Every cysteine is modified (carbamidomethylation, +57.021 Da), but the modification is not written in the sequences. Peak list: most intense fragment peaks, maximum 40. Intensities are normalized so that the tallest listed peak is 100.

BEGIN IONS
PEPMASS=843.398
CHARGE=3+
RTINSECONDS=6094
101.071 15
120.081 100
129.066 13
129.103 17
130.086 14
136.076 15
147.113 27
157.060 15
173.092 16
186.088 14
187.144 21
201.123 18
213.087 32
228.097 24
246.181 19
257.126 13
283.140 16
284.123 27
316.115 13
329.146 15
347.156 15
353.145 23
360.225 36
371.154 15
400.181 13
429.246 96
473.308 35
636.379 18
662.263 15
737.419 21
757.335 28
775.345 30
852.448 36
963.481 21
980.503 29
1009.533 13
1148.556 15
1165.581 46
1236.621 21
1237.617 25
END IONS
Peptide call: SSATAEDLPDASFAGQQDTYLNVK
Certainty: 99%
Calculated monoisotopic mass: 2527.1714 Da
Bond coverage: 12 of 23
Protein match: Phosphoenolpyruvate synthase (ppsA, A0AAI8QG50)
Order not fixed by the main ion series: S1-T4, A5-D7, P9-F13, G15-Q16, T19-Y20
Labelled peaks:
- 101.071: immonium Q
- 120.081: immonium F
- 129.066: int AG
- 129.103: y1-H2O
- 130.086: y1-NH3
- 136.076: immonium Y
- 147.113: y1
- 157.060: b2-H2O
- 173.092: int AT
- 186.088: int GQ
- 213.087: int PD
- 228.097: b3-H2O
- 246.181: y2
- 257.126: int QQ
- 284.123: int PDA
- 316.115: int AED
- 329.146: b4-H2O
- 347.156: b4
- 360.225: y3
- 371.154: int PDAS
- 400.181: b5-H2O
- 473.308: y4
- 662.263: b7
- 737.419: y6
- 757.335: b8-H2O
- 775.345: b8
- 852.448: y7
- 963.481: y8-NH3
- 980.503: y8
- 1148.556: y10-NH3
- 1165.581: y10
- 1236.621: y11
- 1237.617: y11 iso1

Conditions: Species of origin: Helicobacter cinaedi CCUG 18818 = ATCC BAA-847. The proteins underwent trypsin digestion. What were the spectra measured on? Q Exactive HF.